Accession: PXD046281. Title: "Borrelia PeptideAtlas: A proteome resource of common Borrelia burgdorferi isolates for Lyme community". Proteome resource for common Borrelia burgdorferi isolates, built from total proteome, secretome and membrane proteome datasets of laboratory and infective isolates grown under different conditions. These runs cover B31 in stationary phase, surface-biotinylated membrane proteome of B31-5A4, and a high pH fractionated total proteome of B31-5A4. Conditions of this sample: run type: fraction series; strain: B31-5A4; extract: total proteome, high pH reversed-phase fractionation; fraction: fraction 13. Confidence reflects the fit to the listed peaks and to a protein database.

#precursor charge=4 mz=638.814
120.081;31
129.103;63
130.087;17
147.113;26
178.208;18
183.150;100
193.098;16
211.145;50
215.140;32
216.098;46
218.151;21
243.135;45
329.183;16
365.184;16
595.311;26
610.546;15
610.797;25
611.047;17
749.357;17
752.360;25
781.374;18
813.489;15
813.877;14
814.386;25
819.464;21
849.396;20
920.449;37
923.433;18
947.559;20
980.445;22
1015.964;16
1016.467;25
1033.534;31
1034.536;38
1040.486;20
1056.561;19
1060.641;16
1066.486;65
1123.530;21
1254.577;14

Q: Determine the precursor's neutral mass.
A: Neutral mass: 2551.227 Da; formula: (m/z − 1.00728) × 4.

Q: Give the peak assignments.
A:
147.113,y1 +K
218.151,y2 +A
752.360,y6
1040.486,y8 +C[+57.0215]K
1254.577,y10 +DV
749.357,y12^2+ +DK
813.877,y13^2+ +E
849.396,y14^2+ +A
980.445,y16^2+ +DF
1015.964,y17^2+ +A
1066.486,y18^2+ +T
781.374,y20^3+ +PL
610.546,y21^4+ +P
211.145,b2 +LP
129.103,y1-H2O
130.087,y1-NH3
329.183,y3-H2O
183.150,a2
215.140,int(LT)
595.311,int(PPLTAD)
120.081,imm(F)
610.797,y21^4+ 13C
611.047,y21^4+ 13C2
814.386,y13^2+ 13C
1016.467,y17^2+ 13C

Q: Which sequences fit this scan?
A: LPPLTADFAEDKDVC[+57.0215]KNYQEAK (prob. 99%)